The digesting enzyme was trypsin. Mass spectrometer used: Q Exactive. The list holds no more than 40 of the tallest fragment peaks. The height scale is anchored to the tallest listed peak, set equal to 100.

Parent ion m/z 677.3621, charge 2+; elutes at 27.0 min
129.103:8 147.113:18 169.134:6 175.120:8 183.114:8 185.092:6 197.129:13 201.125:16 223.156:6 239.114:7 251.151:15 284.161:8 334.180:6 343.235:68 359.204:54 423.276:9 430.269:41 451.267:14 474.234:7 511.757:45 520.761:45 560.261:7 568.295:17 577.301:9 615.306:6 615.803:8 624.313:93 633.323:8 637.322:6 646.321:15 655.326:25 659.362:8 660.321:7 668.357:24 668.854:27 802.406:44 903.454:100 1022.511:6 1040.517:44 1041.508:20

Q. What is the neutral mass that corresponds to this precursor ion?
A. Multiplying (m/z − 1.00728) by 2 gives a neutral mass of 1352.710 Da.

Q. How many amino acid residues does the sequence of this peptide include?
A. The peptide has 12 residues.

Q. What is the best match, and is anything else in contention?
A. VTIHTNTLDSPR
Certainty: 99%

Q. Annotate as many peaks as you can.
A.
903.454: y8
359.204: y3
520.761: y9^2
511.757: y9-H2O^2
1040.517: y9
802.406: y7
668.854: precursor-NH3^2
668.357: precursor-H2O^2
568.295: y10-H2O^2
201.125: b2
251.151: internal IH
451.267: b4
577.301: y10^2
175.120: y1
183.114: b2-H2O
474.234: y4
239.114: internal HT
1022.511: y9-H2O
223.156: internal IH-CO
185.092: internal SP

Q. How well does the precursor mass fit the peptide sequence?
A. Compared with the calculated m/z (677.3597), the error amounts to +3.6 ppm.

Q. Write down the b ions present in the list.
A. b2 and b4.

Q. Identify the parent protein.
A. Acetyltransferase, GNAT family (BruAb1_1061, Q57D75), residues 138 to 149.

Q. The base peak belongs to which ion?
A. m/z 903.454 is assigned as y8, that is, the last 8 residues (TNTLDSPR), charge 1+.